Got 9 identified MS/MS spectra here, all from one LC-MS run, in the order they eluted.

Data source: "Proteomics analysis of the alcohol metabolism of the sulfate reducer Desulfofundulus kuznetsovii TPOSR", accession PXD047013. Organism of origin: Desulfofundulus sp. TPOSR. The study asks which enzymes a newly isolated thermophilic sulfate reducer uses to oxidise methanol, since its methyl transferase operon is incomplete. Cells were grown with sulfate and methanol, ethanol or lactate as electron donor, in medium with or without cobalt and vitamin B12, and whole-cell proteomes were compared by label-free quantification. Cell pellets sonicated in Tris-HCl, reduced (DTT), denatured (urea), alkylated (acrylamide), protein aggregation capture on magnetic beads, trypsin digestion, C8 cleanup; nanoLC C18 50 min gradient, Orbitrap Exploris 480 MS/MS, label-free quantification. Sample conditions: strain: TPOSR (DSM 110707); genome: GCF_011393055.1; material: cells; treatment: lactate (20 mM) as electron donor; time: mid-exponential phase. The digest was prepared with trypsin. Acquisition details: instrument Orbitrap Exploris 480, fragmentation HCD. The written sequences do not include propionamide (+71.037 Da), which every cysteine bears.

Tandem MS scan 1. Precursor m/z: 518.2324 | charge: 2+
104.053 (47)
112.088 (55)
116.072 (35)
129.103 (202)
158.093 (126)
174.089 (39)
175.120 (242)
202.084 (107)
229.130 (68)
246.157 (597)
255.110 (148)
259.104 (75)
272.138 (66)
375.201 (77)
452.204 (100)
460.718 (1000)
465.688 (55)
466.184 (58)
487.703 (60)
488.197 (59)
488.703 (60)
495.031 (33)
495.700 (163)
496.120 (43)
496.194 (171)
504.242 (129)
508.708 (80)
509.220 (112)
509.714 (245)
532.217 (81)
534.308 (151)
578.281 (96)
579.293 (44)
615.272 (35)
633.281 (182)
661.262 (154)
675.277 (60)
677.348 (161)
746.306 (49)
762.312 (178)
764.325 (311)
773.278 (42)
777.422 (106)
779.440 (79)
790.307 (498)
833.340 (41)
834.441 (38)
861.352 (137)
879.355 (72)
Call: DRMEEEAR
Estimated confidence: 0.99
Modified residues: none
Calculated mass: 1034.4451 Da
Peak labels:
M immonium 104.053
R-NH3 immonium 112.088
y1-NH3 158.093
y1 175.120
y2-NH3 229.130
y2 246.157
b2-NH3 255.110
b2 272.138
y3 375.201
y7-NH3++ 452.204
y7++ 460.718
y4 504.242
precursor-H2O++ 509.220
precursor-NH3++ 509.714
b4 532.217
y5-H2O 615.272
y5 633.281
b5 661.262
y6-H2O 746.306
a6 762.312
y6 764.325
b6-NH3 773.278
b6 790.307
b7 861.352

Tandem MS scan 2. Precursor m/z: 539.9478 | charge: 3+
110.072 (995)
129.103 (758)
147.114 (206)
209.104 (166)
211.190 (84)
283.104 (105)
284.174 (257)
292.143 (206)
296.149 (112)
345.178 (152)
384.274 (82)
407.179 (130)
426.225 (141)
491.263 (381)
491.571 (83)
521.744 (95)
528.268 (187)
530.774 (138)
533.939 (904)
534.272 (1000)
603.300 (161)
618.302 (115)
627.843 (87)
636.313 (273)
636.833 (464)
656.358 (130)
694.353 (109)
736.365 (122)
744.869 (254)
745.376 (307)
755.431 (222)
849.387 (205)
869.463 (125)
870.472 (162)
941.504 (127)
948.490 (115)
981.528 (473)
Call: KTDPGHPEVCVVHK as its M+1 isotope
Estimated confidence: 0.99
Modified residues: only the fixed ones
Calculated mass: 1615.8141 Da
Peak labels:
H immonium 110.072
y1-H2O 129.103
y1 147.114
y2 284.174
internal-PGH 292.143
b3 345.178
y8++ 491.263
precursor-NH3+++ 533.939
precursor-NH3+++ isotope 534.272
b6-H2O 618.302
b6 636.313
y11++ 636.833
y5 656.358
y12++ 694.353
y13-NH3++ 736.365
y13++ 744.869
y13++ isotope 745.376
y6 755.431
y8 981.528

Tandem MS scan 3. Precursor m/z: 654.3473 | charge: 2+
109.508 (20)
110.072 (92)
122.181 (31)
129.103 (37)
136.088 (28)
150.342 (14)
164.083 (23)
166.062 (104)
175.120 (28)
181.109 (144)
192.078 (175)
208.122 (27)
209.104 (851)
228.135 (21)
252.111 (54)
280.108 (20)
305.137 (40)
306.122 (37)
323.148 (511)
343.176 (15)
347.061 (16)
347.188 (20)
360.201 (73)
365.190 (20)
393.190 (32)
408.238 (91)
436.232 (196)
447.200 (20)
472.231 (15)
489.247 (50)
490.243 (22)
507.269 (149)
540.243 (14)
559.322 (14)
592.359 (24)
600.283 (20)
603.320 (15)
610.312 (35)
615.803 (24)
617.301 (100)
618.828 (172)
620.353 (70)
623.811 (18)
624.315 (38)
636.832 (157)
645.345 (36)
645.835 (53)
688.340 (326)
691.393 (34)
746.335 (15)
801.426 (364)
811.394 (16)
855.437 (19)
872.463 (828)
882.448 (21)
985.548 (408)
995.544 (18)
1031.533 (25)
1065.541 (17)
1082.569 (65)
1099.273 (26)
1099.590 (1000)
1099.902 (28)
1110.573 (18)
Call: AHNIALAQEQGR
Estimated confidence: 0.99
Modified residues: none
Calculated mass: 1306.6742 Da
Peak labels:
H immonium 110.072
y1 175.120
a2 181.109
b2 209.104
internal-NI 228.135
internal-HN 252.111
b3-H2O 305.137
b3-NH3 306.122
b3 323.148
y3-NH3 343.176
y3 360.201
a4 408.238
b4 436.232
y4 489.247
b5-NH3 490.243
b5 507.269
a6 592.359
y11-NH3++ 610.312
y5 617.301
y11++ 618.828
b6 620.353
precursor-H2O++ 645.345
precursor-NH3++ 645.835
y6 688.340
b7 691.393
y7 801.426
y8-NH3 855.437
y8 872.463
y9 985.548
y10-NH3 1082.569
y10 1099.590

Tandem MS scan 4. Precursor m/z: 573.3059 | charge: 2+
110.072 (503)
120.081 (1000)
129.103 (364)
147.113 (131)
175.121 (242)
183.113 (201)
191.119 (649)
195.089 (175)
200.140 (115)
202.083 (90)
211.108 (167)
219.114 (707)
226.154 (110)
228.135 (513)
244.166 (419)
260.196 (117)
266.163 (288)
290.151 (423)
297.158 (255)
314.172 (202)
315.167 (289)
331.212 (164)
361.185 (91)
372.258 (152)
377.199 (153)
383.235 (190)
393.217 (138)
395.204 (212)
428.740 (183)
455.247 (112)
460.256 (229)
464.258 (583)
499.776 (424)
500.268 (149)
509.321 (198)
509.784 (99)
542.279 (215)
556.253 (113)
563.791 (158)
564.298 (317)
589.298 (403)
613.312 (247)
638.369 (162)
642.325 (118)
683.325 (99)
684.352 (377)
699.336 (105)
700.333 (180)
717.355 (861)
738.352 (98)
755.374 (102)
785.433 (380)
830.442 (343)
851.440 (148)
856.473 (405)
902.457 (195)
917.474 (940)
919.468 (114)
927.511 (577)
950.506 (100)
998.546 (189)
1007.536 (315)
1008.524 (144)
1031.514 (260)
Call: LNSLQEEGVR as its M+1 isotope
Estimated confidence: 0.99
Modified residues: none
Calculated mass: 1143.5884 Da
Peak labels:
y1 175.121
a2 200.140
b2-NH3 211.108
b2 228.135
b3-H2O 297.158
b3 315.167
y3 331.212
y4 460.256
precursor-H2O++ 563.791
precursor-NH3++ 564.298
y5 589.298
y6-H2O 699.336
y6-NH3 700.333
y6 717.355
y7 830.442
y8 917.474
y9 1031.514

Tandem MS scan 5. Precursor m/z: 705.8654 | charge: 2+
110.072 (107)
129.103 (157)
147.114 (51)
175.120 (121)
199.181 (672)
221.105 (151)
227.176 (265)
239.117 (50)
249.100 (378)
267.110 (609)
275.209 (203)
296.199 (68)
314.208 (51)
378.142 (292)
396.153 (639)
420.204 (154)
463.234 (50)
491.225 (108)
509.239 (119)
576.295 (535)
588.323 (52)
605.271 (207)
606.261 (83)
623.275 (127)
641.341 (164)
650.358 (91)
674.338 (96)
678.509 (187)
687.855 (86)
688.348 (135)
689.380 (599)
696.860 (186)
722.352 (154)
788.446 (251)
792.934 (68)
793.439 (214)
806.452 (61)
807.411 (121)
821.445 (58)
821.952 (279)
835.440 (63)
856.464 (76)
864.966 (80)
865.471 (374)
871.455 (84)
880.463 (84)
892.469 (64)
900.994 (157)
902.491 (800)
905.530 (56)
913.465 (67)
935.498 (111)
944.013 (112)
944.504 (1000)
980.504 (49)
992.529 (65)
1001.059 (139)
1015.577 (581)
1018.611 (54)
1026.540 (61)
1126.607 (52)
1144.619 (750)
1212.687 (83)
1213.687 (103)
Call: EHQ(+0.98)INVIGVACR
Estimated confidence: 0.99
Modified residues: deamidation on Q3
Calculated mass: 1409.7085 Da
Peak labels:
H immonium 110.072
y1 175.120
a2 239.117
b2-H2O 249.100
b2 267.110
b3-H2O 378.142
b3 396.153
y3 420.204
b4-H2O 491.225
b4 509.239
y5 576.295
b5-H2O 605.271
b5-NH3 606.261
b5 623.275
y11++ 641.341
y6 689.380
precursor-H2O++ 696.860
b6 722.352
y7 788.446
b7 835.440
y8 902.491
y9 1015.577
y10 1144.619

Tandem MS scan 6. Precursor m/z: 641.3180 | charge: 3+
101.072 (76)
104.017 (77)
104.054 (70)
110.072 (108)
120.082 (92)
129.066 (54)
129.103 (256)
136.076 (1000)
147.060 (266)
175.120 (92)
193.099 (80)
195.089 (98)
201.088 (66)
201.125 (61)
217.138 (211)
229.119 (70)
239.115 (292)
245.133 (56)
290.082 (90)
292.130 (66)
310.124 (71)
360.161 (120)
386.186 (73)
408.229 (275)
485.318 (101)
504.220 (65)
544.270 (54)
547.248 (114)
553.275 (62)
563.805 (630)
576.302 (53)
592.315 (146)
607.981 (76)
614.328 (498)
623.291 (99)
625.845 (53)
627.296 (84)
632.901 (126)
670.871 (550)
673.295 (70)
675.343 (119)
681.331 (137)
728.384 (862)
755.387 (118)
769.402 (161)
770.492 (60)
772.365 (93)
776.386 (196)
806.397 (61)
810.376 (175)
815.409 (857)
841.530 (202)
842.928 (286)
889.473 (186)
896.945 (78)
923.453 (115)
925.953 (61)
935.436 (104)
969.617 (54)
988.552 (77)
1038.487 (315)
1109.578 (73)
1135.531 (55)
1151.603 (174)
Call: AGYCDLTPVDLGENARR as its M+1 isotope
Estimated confidence: 0.99
Modified residues: only the fixed ones
Calculated mass: 1919.9160 Da
Peak labels:
a2 101.072
b2 129.066
Y immonium 136.076
y1 175.120
internal-DL-CO 201.125
internal-DL 229.119
internal-CD 290.082
b3 292.130
y7++ 408.229
y10++ 563.805
y11++ 614.328
y12++ 670.871
y13++ 728.384
y14-H2O++ 806.397
y14++ 815.409
y15++ 896.945
y10-NH3 1109.578

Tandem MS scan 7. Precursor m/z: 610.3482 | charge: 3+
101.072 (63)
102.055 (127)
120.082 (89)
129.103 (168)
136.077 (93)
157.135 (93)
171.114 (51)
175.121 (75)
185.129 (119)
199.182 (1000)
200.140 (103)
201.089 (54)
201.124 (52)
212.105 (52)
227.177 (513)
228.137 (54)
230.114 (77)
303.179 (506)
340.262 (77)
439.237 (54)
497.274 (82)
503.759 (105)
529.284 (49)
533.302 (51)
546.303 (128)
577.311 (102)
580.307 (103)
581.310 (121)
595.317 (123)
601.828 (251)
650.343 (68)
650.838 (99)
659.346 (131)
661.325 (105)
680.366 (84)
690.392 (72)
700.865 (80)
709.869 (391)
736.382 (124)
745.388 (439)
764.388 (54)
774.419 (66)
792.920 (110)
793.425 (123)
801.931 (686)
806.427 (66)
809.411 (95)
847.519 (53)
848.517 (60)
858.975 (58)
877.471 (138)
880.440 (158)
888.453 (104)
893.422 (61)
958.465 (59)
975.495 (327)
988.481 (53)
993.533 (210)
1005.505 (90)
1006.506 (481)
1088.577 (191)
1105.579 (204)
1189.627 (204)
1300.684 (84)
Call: LILATQTLSNLDKDQR
Estimated confidence: 0.99
Modified residues: none
Calculated mass: 1828.0054 Da
Peak labels:
Q immonium 101.072
internal-LA-CO 157.135
y1 175.121
internal-LA 185.129
a2 199.182
internal-NL-CO 200.140
internal-LS 201.124
internal-TQ-H2O 212.105
b2 227.177
internal-NL 228.137
internal-TQ 230.114
y2 303.179
b3 340.262
y4 546.303
y10++ 595.317
y11-H2O++ 650.343
y11-NH3++ 650.838
y11++ 659.346
y5 661.325
y12-H2O++ 700.865
y12++ 709.869
y13-H2O++ 736.382
y13++ 745.388
y6 774.419
y14-H2O++ 792.920
y14-NH3++ 793.425
y14++ 801.931
y7 888.453
y8-NH3 958.465
y8 975.495
y9 1088.577
y10 1189.627

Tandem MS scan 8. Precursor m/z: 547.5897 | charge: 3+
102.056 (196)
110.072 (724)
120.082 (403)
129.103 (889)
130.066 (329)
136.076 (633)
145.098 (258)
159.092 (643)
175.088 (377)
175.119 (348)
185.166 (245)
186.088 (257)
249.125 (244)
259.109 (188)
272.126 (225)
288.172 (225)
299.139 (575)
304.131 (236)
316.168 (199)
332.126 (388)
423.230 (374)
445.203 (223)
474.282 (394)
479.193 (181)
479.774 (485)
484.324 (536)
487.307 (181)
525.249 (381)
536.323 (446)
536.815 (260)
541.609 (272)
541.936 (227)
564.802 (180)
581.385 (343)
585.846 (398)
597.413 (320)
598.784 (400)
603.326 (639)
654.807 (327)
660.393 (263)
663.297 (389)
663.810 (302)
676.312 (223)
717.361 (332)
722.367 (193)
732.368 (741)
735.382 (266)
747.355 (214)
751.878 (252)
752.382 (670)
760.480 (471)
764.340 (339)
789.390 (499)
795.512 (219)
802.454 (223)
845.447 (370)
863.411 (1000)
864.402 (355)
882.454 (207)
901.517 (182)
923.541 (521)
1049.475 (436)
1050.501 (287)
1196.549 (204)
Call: IW(+15.99)EFWMEEGKNR
Estimated confidence: 0.90
Modified residues: oxidation on W2
Calculated mass: 1639.7453 Da
Peak labels:
E immonium 102.056
F immonium 120.082
W immonium 159.092
y1 175.119
a2 288.172
b2 316.168
b3 445.203
y4 474.282
internal-W(+15.99)EF 479.193
y8++ 525.249
y9++ 598.784
y5 603.326
y10++ 663.297
y6 732.368
y11++ 764.340
y7 863.411
y8 1049.475
y9 1196.549

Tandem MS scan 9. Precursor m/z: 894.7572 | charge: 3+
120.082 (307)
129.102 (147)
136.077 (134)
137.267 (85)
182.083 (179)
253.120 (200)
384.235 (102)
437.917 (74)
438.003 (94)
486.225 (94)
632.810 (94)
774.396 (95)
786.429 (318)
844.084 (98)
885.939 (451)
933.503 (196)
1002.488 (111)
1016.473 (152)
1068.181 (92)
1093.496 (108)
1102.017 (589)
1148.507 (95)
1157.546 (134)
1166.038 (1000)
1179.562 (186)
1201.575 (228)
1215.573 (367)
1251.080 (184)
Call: RLNPSFAFMDSSFNRPYGDQVAY
Estimated confidence: 0.90
Modified residues: none
Calculated mass: 2681.2333 Da
Peak labels:
F immonium 120.082
Y immonium 136.077
y1 182.083
y2 253.120
b3 384.235
b7 786.429
b15++ 885.939
b8 933.503
b19-NH3++ 1093.496
b19++ 1102.017
b20++ 1166.038
b10 1179.562
b21++ 1215.573
b22++ 1251.080